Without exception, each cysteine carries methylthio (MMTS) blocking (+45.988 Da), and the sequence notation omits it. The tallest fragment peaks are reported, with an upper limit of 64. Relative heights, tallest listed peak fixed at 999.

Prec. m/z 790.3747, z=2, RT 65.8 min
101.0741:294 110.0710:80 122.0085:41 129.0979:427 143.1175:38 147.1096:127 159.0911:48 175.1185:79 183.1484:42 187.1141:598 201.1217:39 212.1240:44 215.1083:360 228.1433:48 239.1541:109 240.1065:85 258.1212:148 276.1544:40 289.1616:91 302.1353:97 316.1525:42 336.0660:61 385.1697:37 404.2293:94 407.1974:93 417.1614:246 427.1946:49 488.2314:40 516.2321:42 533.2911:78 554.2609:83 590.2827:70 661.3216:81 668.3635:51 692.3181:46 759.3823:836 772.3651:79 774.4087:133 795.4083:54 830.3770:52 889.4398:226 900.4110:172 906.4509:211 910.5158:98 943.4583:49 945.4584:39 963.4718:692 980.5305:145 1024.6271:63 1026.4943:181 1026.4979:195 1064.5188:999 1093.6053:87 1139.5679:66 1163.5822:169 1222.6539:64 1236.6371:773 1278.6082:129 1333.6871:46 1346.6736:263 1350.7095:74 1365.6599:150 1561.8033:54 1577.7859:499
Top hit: DVSDVTGFPEMLGGR
Assignment confidence: 99%
Alternative assignments: n/a
Chemical formula: C67H106N18O24S | Calculated monoisotopic mass: 1578.7348 Da | Share of listed intensity explained: 39% | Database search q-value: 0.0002 | Observed mass: 1578.735 Da | Residues whose order the peaks leave open: D1-V2, P9-E10, M11-L12
Matched peaks:
* 175.1185 = y1
* 289.1616 = y3
* 533.2911 = y5
* 759.3823 = y7
* 906.4509 = y8
* 963.4718 = y9
* 1064.5188 = y10
* 1163.5822 = y11
* 1278.6082 = y12
* 1365.6599 = y13
* 302.1353 = b3
* 417.1614 = b4
* 516.2321 = b5
* 945.4584 = y9-18
* 900.4110 = b9-18
* 488.2314 = a5
* 201.1217 = int. VT
* 316.1525 = int. DVT

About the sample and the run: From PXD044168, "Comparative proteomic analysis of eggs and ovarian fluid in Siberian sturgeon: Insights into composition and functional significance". Sample organism: Acipenser baerii. Enzyme used for proteolysis: trypsin. These spectra were measured on Orbitrap Exploris 480.